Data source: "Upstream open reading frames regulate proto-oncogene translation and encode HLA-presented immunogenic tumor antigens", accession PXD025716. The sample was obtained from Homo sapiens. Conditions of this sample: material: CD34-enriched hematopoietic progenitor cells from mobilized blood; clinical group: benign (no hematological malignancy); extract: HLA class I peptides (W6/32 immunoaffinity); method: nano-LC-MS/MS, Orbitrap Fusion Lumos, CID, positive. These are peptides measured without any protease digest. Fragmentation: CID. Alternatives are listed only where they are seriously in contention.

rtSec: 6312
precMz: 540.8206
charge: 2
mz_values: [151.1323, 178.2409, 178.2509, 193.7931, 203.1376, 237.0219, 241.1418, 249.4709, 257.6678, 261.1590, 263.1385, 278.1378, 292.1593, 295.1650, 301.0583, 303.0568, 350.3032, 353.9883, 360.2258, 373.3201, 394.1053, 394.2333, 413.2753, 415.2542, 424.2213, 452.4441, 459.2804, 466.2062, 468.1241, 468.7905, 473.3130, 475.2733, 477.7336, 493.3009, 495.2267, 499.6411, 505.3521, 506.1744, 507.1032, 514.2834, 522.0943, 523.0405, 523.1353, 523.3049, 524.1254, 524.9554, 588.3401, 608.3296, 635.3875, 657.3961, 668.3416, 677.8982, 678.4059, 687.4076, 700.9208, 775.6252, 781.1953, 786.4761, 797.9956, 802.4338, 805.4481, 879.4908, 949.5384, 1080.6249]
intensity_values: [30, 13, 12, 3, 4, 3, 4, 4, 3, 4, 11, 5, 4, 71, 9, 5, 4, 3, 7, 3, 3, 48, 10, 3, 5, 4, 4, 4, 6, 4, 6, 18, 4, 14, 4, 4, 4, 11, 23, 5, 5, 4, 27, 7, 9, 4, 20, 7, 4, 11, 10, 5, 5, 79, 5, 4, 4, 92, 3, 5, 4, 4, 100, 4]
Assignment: FLVLDVVYL [confident]
Elemental formula: C55H85N9O13
Calculated mass: 1079.6267 Da
Error: -0.0 ppm
Explained intensity: 57%
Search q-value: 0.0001
Protein's organism: Homo sapiens
Observed mass: 1079.627 Da
Order not shown by the fragments: F1-L2
Assigned peaks: 261.16 -> b2; 263.14 -> int VY; 295.17 -> y2; 360.23 -> b3; 394.23 -> y3; 473.31 -> b4; 493.30 -> y4; 588.34 -> b5; 608.33 -> y5; 687.41 -> b6; 786.48 -> b7; 949.54 -> b8